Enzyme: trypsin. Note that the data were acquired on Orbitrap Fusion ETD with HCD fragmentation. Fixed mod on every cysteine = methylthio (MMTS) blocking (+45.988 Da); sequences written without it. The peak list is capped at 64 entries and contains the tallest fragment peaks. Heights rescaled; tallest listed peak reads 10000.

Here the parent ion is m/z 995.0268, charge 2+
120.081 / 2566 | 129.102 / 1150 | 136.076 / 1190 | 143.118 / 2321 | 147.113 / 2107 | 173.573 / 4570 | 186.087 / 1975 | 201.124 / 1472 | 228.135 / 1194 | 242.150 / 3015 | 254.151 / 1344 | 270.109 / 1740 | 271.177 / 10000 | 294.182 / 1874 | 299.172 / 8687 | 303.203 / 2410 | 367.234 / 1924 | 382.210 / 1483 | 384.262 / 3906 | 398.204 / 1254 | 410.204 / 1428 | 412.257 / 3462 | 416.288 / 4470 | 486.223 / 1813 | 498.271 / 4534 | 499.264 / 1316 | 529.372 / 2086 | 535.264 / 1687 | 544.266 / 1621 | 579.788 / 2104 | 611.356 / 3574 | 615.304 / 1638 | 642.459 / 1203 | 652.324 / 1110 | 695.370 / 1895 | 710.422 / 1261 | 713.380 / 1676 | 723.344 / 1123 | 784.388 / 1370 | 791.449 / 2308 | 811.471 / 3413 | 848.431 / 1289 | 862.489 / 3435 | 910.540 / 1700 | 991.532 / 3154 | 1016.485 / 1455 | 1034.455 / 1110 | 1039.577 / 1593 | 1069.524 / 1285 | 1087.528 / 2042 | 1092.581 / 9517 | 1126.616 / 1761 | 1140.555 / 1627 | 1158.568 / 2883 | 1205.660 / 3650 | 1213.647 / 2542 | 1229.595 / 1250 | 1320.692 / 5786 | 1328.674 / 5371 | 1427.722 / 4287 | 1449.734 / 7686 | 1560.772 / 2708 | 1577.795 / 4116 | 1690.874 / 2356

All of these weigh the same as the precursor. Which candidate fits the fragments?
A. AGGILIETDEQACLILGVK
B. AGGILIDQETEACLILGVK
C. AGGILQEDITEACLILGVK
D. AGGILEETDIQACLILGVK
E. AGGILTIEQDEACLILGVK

C - AGGILQEDITEACLILGVK.

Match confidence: confident
Peak annotations: 129.10 -> y1-H2O, 147.11 -> y1, 186.09 -> b3, 228.14 -> int. GGI, 242.15 -> int. LQ, 271.18 -> a4, 299.17 -> b4, 303.20 -> y3, 384.26 -> a5, 412.26 -> b5, 416.29 -> y4, 486.22 -> int. LQED, 529.37 -> y5, 642.46 -> y6, 652.32 -> b7-NH3, 784.39 -> b8, 791.45 -> y7, 862.49 -> y8, 991.53 -> y9, 1092.58 -> y10, 1205.66 -> y11, 1320.69 -> y12, 1449.73 -> y13, 1560.77 -> y14-NH3, 1577.80 -> y14, 1690.87 -> y15
Further peaks fit a co-eluting peptide: TGPAATTLSDTAAAESLVDSSEVTVIGFFK (3+), giving 294.18 -> y2, 398.20 -> b5, 498.27 -> y4, 611.36 -> y5, 710.42 -> y6, 713.38 -> b8, 811.47 -> y7, 910.54 -> y8, 1016.49 -> b11, 1039.58 -> y9, 1087.53 -> b12, 1126.62 -> y10, 1158.57 -> b13, 1213.65 -> y11, 1229.60 -> b14, 1328.67 -> y12